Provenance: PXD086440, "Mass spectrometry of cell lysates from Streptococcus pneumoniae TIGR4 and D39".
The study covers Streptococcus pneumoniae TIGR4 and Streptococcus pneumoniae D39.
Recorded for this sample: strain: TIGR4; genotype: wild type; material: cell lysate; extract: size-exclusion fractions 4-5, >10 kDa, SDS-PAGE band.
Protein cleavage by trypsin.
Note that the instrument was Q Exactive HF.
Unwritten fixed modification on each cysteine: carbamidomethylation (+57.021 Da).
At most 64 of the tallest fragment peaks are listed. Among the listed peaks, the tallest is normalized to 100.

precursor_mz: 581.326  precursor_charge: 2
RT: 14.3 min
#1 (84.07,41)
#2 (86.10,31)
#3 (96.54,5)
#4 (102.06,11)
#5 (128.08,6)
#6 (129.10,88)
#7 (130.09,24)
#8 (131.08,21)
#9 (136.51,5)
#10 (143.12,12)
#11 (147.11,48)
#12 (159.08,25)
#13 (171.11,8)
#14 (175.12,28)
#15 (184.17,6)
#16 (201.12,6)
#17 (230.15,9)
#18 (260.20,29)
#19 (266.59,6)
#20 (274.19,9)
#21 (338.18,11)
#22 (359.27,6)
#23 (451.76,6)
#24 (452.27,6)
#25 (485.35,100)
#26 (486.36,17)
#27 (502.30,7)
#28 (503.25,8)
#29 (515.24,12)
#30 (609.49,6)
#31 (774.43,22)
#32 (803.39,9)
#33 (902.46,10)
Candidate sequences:
1. SATKDQTAVIK (0.99)
Elemental formula: C49H88N14O18
Cleavages seen: 7 of 10
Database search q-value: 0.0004
Protein match: Large ribosomal subunit assembly factor BipA (bipA, A0A0H2ZQ39)
Residues: 553-563
Protein's organism: Streptococcus pneumoniae
Annotated peaks:
129.10 y1-H2O
147.11 y1
86.10 imm. L/I
260.20 y2
159.08 b2
130.09 y1-NH3
774.43 y7
131.08 a2
902.46 b9
803.39 b8
503.25 b5
502.30 y9++
359.27 y3
451.76 y8++